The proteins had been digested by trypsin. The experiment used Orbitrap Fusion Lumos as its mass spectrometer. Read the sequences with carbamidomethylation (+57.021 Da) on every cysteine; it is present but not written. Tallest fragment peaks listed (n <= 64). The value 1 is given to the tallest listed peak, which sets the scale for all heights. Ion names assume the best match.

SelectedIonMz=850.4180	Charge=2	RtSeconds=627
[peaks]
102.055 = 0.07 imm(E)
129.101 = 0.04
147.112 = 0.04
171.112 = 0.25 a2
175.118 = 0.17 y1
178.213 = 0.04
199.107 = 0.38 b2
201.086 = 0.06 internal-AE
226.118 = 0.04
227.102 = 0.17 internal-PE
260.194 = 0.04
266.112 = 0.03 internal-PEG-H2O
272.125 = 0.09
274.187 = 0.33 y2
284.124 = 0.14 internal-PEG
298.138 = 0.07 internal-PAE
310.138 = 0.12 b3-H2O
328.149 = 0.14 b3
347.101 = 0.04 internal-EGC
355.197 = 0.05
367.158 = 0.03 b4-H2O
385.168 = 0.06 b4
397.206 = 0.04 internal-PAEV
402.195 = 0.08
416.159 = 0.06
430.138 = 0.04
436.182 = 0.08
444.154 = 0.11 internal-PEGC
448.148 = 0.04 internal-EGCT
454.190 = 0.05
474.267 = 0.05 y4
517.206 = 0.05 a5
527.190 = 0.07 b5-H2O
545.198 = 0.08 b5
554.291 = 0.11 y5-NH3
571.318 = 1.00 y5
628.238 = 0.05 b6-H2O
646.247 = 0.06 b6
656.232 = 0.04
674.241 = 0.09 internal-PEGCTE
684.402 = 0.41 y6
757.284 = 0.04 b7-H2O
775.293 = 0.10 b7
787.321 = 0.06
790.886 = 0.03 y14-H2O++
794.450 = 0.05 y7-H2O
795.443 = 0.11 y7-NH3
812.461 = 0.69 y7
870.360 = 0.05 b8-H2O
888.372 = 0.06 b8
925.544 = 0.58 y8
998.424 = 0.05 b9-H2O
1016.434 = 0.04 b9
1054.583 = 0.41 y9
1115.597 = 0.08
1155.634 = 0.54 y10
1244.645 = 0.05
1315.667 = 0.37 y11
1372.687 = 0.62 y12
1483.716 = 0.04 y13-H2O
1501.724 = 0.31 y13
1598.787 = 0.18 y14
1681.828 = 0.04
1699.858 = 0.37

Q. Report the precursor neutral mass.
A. 1698.821 Da, which is the difference m/z − 1.00728 multiplied by 2.

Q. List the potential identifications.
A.
1. TPEGCTEIQLPAEVR | almost certain

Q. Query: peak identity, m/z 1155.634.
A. m/z 1155.634 is labelled y10, which refers to the last 10 residues (TEIQLPAEVR), charge 1+.